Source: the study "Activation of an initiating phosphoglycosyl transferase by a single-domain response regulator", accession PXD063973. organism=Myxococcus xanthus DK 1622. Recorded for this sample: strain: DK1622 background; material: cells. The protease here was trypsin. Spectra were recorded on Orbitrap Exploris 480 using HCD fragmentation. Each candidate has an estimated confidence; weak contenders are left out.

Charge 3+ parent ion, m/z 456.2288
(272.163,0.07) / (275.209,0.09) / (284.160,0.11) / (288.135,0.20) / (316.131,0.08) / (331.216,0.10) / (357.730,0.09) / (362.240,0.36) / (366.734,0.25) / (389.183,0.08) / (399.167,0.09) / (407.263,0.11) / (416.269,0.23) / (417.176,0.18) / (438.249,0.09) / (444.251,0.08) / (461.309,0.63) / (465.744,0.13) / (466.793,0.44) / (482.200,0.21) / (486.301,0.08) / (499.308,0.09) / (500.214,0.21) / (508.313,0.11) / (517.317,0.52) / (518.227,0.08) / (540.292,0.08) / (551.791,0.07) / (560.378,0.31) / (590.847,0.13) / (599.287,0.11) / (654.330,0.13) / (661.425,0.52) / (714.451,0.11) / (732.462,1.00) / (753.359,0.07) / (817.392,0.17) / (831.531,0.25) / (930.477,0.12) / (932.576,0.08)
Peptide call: TYTALYNDLHR (prob. 0.90)
Modifications: none
Elemental formula: C61H91N17O19
Monoisotopic mass: 1365.6677 Da
Share of listed intensity explained: 9%
Cleavages seen: 5 of 10
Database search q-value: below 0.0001
Species: Myxococcus xanthus
Interpreted peaks:
ion	m/z
y7^2+	465.744
y4	540.292
y9^2+	551.791
y5	654.330
y6	817.392
y7	930.477
Another precursor seems to contribute: EGFTTVATVVSKK, charge 3, m/z 456.26; its peaks: y2 275.209, y3 362.240, y4 461.309, y5 560.378, y6 661.425, y7 732.462, y8 831.531, y9 932.576